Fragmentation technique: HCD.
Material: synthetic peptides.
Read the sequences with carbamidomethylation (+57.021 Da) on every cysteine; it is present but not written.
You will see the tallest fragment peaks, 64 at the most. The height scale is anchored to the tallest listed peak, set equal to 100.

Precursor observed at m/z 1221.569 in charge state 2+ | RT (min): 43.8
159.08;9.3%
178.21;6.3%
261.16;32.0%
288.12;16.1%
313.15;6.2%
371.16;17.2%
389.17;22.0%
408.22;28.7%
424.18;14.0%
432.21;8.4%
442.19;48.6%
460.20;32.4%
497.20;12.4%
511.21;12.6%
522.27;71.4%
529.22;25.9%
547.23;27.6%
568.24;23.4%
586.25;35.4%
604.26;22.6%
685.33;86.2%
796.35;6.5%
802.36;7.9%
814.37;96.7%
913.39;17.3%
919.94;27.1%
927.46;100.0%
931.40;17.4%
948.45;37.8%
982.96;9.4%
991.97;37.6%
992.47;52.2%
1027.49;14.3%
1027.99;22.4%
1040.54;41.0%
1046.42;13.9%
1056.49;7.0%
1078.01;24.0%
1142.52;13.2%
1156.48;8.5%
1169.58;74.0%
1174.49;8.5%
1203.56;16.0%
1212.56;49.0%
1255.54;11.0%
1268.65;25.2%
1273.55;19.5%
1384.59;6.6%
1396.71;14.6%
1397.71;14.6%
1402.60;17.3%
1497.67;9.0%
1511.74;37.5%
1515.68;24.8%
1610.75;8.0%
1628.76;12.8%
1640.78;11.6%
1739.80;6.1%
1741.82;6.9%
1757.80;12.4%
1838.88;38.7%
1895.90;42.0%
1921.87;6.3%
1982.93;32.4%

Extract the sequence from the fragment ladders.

The precursor is at m/z 1221.569, its charge is 2+, and its neutral mass is 2441.123 Da.

Beginning at water plus a proton (19.018), read the y ions from the C-terminus:
y2 261.16: +242.14 = possibly E + L/I, or K + N (order not shown)
y3 408.22: +147.06 = F
y4 522.27: +114.05 = N
y5 685.33: +163.06 = Y
y6 814.37: +129.04 = E
y7 927.46: +113.09 = L/I
y8 1040.54: +113.08 = L/I
y9 1169.58: +129.04 = E
y10 1268.65: +99.07 = V
y11 1396.71: +128.06 = Q
y12 1511.74: +115.03 = D
y13 1640.78: +129.04 = E
y14 1741.82: +101.04 = T
y15 1838.88: +97.06 = P
y16 1895.90: +57.02 = G
y17 1982.93: +87.03 = S
End of the y ladder to MH+: 459.20 = a gap (residues unknown)

The b-ion series, read from the N-terminus, with a start of 1.007 (one proton):
b2 159.08: +158.07 = possibly A + S, or G + T (order not shown)
b3 288.12: +129.04 = E
b4 389.17: +101.05 = T
b5 460.20: +71.03 = A
b6 547.23: +87.03 = S
b7 604.26: +57.03 = G
b9 802.36: +198.10 = possibly P + T (order not shown)
b10 931.40: +129.04 = E
b11 1046.42: +115.02 = D
b12 1174.49: +128.07 = Q
b13 1273.55: +99.06 = V
b14 1402.60: +129.05 = E
b15 1515.68: +113.08 = L/I
b16 1628.76: +113.08 = L/I
b17 1757.80: +129.04 = E

Together the steps give (158.07 Da)ETASGPTEDQVELLEYNF(242.14 Da), with each open stretch written as its mass. Mass does not tell L from I, so L stands for either.

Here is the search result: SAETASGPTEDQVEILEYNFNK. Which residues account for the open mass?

158.07 = SA (calculated 158.069)
242.14 = NK (calculated 242.138)
Calculated mass 2441.123 Da; observed 2441.123 Da.

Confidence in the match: firm
Fragment matches: 159.08 -> b2 | 261.16 -> y2 | 288.12 -> b3 | 313.15 -> internal-ASGP | 371.16 -> b4-H2O | 389.17 -> b4 | 408.22 -> y3 | 432.21 -> a5 | 442.19 -> b5-H2O | 460.20 -> b5 | 522.27 -> y4 | 529.22 -> b6-H2O | 547.23 -> b6 | 586.25 -> b7-H2O | 604.26 -> b7 | 685.33 -> y5 | 796.35 -> y6-H2O | 802.36 -> b9 | 814.37 -> y6 | 913.39 -> b10-H2O | 919.94 -> y15^2 | 927.46 -> y7 | 931.40 -> b10 | 948.45 -> y16^2 | 982.96 -> y17-H2O^2 | 991.97 -> y17^2 | 992.47 -> y17^2 13C | 1027.49 -> y18^2 | 1027.99 -> y18^2 13C | 1040.54 -> y8 | 1046.42 -> b11 | 1078.01 -> y19^2 | 1142.52 -> y20^2 | 1156.48 -> b12-H2O | 1169.58 -> y9 | 1174.49 -> b12 | 1212.56 -> parent-H2O^2 | 1255.54 -> b13-H2O | 1268.65 -> y10 | 1273.55 -> b13 | 1384.59 -> b14-H2O | 1396.71 -> y11 | 1397.71 -> y11 13C | 1402.60 -> b14 | 1497.67 -> b15-H2O | 1511.74 -> y12 | 1515.68 -> b15 | 1610.75 -> b16-H2O | 1628.76 -> b16 | 1640.78 -> y13 | 1739.80 -> b17-H2O | 1741.82 -> y14 | 1757.80 -> b17 | 1838.88 -> y15 | 1895.90 -> y16 | 1982.93 -> y17